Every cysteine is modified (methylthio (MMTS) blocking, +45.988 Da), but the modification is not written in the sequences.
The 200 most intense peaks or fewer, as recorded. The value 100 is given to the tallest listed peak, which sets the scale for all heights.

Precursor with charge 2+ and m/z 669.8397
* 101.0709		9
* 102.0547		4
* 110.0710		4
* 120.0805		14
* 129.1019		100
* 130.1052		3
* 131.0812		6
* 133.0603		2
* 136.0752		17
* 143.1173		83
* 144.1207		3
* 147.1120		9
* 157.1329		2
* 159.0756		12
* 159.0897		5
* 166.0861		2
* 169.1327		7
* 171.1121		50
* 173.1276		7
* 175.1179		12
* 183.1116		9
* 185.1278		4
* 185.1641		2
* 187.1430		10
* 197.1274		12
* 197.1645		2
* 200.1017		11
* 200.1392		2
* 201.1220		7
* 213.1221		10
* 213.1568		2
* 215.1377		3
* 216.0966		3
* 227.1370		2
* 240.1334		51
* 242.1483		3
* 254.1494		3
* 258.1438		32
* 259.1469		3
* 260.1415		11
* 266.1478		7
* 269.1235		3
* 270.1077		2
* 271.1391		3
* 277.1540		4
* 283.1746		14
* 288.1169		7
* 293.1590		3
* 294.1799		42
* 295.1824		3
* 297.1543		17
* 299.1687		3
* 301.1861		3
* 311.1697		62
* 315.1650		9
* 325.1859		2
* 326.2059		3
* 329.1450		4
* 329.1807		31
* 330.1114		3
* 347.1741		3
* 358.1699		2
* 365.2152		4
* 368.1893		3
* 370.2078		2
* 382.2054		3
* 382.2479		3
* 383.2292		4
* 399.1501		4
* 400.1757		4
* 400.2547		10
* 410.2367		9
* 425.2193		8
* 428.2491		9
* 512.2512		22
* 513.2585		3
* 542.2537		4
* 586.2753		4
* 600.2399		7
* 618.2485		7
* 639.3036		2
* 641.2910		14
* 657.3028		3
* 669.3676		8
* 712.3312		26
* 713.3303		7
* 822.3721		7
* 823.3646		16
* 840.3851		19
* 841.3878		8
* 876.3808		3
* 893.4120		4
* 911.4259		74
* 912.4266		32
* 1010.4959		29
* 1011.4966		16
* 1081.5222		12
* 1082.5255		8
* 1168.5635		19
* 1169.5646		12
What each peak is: y1 +F = 166.0861 | y2 +K = 294.1799 | y3 +M = 425.2193 | y4 +S = 512.2512 | y5 +E = 641.2910 | y6 +A = 712.3312 | y7 +Q = 840.3851 | y8 +A = 911.4259 | y9 +V = 1010.4959 | y10 +A = 1081.5222 | y11 +S = 1168.5635 | b2 +GL = 171.1121 | b3 +S = 258.1438 | b4 +A = 329.1807 | b5 +V = 428.2491 | y2-NH3 = 277.1540 | y7-H2O = 822.3721 | y7-NH3 = 823.3646 | y8-H2O = 893.4120 | b3-H2O = 240.1334 | b4-H2O = 311.1697 | b5-H2O = 410.2367 | a2 = 143.1173 | a4 = 301.1861 | a5 = 400.2547 | internal-SA-CO = 131.0812 | internal-SA = 159.0756 | internal-LS-CO = 173.1276 | internal-LS-H2O = 183.1116 | internal-AQ = 200.1017 | internal-LS = 201.1220 | internal-AVA = 242.1483 | internal-MK = 260.1415 | internal-AES-H2O = 270.1077 | internal-AQA = 271.1391 | internal-AES = 288.1169 | internal-VAQ = 299.1687 | internal-QAE = 329.1450 | internal-SMK = 347.1741 | internal-AVAQ = 370.2078 | immonium Q = 101.0709 | immonium E = 102.0547 | immonium F = 120.0805 | a2 M+1 = 144.1207 | b3 M+1 = 259.1469 | y2 M+1 = 295.1824 | y4 M+1 = 513.2585 | y6 M+1 = 713.3303 | y7 M+1 = 841.3878 | y8 M+1 = 912.4266 | y9 M+1 = 1011.4966 | y10 M+1 = 1082.5255 | y11 M+1 = 1169.5646
Proposed sequence: GLSAVAQAESMKF [almost certain, 99%]
PTMs: none | Molecular formula: C58H95N15O19S | Calculated monoisotopic mass: 1337.6649 Da | Share of listed intensity explained: 71% | Cleavages seen: 11 of 12 | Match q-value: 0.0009 | Protein's organism: Saccharomyces cerevisiae | Neutral mass: 1337.665 Da | Residues the ladder does not order: G1-L2

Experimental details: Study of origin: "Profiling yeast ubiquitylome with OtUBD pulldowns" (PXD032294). Sampled organism(s): Saccharomyces cerevisiae. Recorded for this sample: material: whole cell lysate, affinity pulldown eluate; medium: YPD; time: mid-exponential phase. The proteins underwent trypsin digestion. Data were collected on Q Exactive.